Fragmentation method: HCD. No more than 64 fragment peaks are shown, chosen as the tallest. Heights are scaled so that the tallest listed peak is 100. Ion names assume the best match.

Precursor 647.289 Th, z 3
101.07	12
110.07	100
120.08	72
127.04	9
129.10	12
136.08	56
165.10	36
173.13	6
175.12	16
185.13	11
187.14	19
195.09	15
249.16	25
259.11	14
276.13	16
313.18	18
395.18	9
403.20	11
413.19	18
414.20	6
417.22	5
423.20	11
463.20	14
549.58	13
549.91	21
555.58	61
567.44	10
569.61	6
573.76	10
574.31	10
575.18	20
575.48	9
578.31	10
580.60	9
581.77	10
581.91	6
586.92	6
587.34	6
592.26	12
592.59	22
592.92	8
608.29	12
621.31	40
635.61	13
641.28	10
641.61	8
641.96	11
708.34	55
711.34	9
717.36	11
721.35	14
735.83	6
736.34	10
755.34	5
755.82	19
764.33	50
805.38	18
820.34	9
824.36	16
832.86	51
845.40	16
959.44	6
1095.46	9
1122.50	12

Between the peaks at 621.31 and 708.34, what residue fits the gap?
That is a gap of 87.03, so it matches serine (S) (residue mass 87.03).

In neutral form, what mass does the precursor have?
The calculation (m/z − 1.00728) × 3 returns 1938.845 Da.

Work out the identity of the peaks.
| m/z | ion |
|---|---|
| 175.12 | y1 +R |
| 417.22 | y4 +GQG |
| 621.31 | y6 +GF |
| 708.34 | y7 +S |
| 845.40 | y8 +H |
| 423.20 | y8²⁺ |
| 959.44 | y9 +N |
| 1122.50 | y10 +Y |
| 735.83 | y13²⁺ +GYQ |
| 764.33 | y14²⁺ +G |
| 832.86 | y15²⁺ +H |
| 555.58 | y15³⁺ |
| 276.13 | b2 +FQ |
| 413.19 | b3 +H |
| 1095.46 | b9 |
| 414.20 | y8-H2O²⁺ |
| 755.34 | y14-H2O²⁺ |
| 755.82 | y14-NH3²⁺ |
| 824.36 | y15-NH3²⁺ |
| 259.11 | b2-NH3 |
| 395.18 | b3-H2O |
| 641.28 | parent-H2O³⁺ |
| 641.61 | parent-NH3³⁺ |
| 195.09 | internal HG |
| 101.07 | Imm-Q |
| 110.07 | Imm-H |
| 120.08 | Imm-F |
| 136.08 | Imm-Y |

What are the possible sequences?
FQHGGYQYNHSGFGQGR
Reliability: very high
Other possibilities: none in contention